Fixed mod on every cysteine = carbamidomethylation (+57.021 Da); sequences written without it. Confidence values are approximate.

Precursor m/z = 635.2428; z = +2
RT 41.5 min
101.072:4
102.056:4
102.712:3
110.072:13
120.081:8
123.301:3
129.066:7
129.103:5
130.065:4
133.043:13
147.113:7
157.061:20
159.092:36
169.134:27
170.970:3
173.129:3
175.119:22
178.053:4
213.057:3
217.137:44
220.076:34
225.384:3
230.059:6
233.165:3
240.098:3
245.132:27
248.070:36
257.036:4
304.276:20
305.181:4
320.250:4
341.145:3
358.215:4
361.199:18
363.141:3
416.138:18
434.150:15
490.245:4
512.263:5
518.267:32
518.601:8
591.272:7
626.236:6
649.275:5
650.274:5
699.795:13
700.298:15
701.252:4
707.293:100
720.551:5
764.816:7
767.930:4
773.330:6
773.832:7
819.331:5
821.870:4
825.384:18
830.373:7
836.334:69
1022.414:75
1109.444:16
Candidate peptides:
1) CSWEGCEWR (99%)
PTMs: only the fixed ones
Formula: C53H72N16O17S2
Theoretical neutral mass: 1268.4703 Da
Share of listed intensity explained: 55%
Neutral mass: 1268.471 Da
Matched peaks: Imm-E (102.056), a1 (133.043), Imm-W (159.092), y1 (175.119), a2 (220.076), b2-H2O (230.059), b2 (248.070), y2 (361.199), b3-H2O (416.138), b3 (434.150), y3 (490.245), p-H2O++ (626.236), y4 (650.274), y5 (707.293), y6 (836.334), y7 (1022.414), y8 (1109.444)

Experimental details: Taxonomy: Homo sapiens. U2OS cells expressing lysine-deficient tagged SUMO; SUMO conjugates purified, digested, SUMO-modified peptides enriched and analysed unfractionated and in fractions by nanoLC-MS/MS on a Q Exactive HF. Sample conditions: strain: U2OS; material: cells; method: Q Exactive HF; fraction: F1. Proteins were proteolysed with trypsin. Acquired with HCD fragmentation.